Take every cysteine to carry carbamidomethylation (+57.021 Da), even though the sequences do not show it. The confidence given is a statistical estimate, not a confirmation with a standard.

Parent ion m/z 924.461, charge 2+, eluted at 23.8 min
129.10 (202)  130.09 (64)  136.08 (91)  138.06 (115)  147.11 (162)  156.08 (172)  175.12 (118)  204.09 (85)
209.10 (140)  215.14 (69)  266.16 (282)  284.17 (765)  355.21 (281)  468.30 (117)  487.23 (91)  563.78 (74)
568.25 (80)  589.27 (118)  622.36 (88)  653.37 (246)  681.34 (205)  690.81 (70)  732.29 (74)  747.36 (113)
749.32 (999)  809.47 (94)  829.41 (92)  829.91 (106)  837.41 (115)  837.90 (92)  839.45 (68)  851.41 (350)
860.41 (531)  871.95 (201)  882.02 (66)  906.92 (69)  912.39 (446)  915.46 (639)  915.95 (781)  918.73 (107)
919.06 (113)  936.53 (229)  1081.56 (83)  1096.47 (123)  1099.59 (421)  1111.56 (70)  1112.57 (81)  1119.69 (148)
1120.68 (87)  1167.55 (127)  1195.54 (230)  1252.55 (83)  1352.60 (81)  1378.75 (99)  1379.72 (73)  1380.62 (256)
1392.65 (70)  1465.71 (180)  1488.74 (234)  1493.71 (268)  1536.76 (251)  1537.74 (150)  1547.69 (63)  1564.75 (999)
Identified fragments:
147.11 y1 +K
284.17 y2 +H
355.21 y3 +A
468.30 y4 +L
653.37 y6 +GQ
936.53 y9 +PSV
1099.59 y10 +Y
487.23 b4
749.32 b6 +FD
912.39 b7 +Y
1096.47 b9 +PS
1195.54 b10 +V
1380.62 b12 +GQ
1493.71 b13 +L
747.36 b13^2
1564.75 b14 +A
851.41 b15^2 +H
129.10 y1-H2O
130.09 y1-NH3
266.16 y2-H2O
732.29 b6-NH3
589.27 b10-H2O^2
1167.55 a10
1465.71 a13
915.46 parent-H2O^2
915.95 parent-NH3^2
209.10 int(AH)
136.08 Y immonium
ID: RSNEFDYPSVGQLAHK
Confidence in the match: 99%
Modifications: none
Theoretical neutral mass: 1846.8962 Da
Share of listed intensity explained: 67%
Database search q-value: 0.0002
Source protein: Integrin beta (ITGB2, A0A5F5PT22)
Protein's organism: Equus caballus

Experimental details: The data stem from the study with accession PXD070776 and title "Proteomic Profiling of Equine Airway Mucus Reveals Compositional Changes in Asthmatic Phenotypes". The sample analysed here came from Equus caballus. The sample: material: airway mucus from bronchoalveolar lavage fluid; extract: Alcian Blue precipitated mucus pellet, FASP tryptic digest. Protease: trypsin. How were the spectra acquired? On Q Exactive HF, using HCD.